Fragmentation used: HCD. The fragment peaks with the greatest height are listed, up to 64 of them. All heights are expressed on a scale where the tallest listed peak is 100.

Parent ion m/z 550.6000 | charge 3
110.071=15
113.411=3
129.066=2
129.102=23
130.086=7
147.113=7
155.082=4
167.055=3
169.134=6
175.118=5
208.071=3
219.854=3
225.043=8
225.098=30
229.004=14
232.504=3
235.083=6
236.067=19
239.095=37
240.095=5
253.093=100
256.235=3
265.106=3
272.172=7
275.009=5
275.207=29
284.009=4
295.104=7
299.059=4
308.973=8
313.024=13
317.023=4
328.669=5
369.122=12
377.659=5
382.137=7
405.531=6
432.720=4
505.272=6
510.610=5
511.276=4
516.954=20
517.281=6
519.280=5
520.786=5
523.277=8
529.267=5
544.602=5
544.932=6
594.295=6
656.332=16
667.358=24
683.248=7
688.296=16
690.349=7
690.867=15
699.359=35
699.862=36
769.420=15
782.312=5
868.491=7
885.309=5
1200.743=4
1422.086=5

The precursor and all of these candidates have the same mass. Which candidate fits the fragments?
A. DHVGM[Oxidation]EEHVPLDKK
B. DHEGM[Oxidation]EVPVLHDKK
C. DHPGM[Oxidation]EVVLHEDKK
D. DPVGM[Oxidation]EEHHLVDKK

C, that is, DHPGM[Oxidation]EVVLHEDKK.

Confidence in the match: very likely, 90%
Identified fragments: 253.093 b2, 699.862 y12++ M+1, 699.359 y12++, 225.098 a2, 275.207 y2, 667.358 y12-CH4SO++, 129.102 y1-H2O, 688.296 b12++, 656.332 y5, 110.071 imm H, 769.420 y6, 683.248 b6, 130.086 y1-NH3, 147.113 y1, 690.349 y12-H2O++, 382.137 internal-HED, 868.491 y7, 235.083 b2-H2O, 544.932 p-NH3+++, 529.267 p-CH4SO+++, 782.312 b7, 328.669 y5++, 519.280 y4, 544.602 p-H2O+++, 155.082 internal-PG